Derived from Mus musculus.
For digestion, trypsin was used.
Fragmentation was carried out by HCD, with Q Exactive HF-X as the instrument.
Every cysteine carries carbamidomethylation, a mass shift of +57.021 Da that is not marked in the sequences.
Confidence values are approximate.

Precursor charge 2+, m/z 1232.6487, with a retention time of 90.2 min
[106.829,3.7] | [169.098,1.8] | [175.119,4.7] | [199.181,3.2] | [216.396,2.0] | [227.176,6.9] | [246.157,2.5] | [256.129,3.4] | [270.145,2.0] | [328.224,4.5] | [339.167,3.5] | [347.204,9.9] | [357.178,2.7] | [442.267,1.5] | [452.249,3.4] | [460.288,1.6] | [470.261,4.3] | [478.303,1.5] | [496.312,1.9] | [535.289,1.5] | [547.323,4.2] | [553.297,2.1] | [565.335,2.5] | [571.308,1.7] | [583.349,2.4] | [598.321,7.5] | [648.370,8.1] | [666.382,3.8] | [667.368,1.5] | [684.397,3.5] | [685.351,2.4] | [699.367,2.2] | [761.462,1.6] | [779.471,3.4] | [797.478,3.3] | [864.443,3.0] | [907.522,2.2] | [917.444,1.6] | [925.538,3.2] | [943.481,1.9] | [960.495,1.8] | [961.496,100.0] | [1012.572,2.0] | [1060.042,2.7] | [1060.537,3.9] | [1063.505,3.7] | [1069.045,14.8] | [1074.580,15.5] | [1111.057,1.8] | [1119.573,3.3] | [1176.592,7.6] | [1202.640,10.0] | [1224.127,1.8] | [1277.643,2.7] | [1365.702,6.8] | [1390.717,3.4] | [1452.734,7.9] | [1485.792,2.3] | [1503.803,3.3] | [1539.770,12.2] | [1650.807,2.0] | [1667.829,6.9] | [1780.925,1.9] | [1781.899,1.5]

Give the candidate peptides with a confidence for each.
ILTPASTLQSSYQIPSETSITAR
Conf.: high, 99%
Close rivals: none

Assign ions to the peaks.
169.098 (int PA), 175.119 (y1+), 199.181 (a2+), 227.176 (b2+), 246.157 (y2+), 256.129 (int PAS), 270.145 (int TPA), 328.224 (b3+), 347.204 (y3+), 357.178 (int TPAS), 460.288 (y4+), 470.261 (int PASTL), 478.303 (b5-H2O+), 496.312 (b5+), 547.323 (y5+), 565.335 (b6-H2O+), 583.349 (b6+), 598.321 (int PASTLQ), 648.370 (y6+), 666.382 (b7-H2O+), 684.397 (b7+), 779.471 (b8-H2O+), 797.478 (b8+), 864.443 (y8+), 907.522 (b9-H2O+), 925.538 (b9+), 943.481 (y9-H2O+), 961.496 (y9+), 1012.572 (b10+), 1060.042 (y20-H2O++), 1060.537 (y20-NH3++), 1069.045 (y20++), 1074.580 (y10+), 1111.057 (y21-NH3++), 1119.573 (y21++), 1202.640 (y11+), 1365.702 (y12+), 1390.717 (b13+), 1452.734 (y13+), 1485.792 (b14-H2O+), 1503.803 (b14+), 1539.770 (y14+), 1650.807 (y15-NH3+), 1667.829 (y15+), 1780.925 (y16+)

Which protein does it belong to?
Desmoglein-2 (Dsg2, O55111), residues 1054 to 1076; the same sequence is also encoded elsewhere (other genes: 1).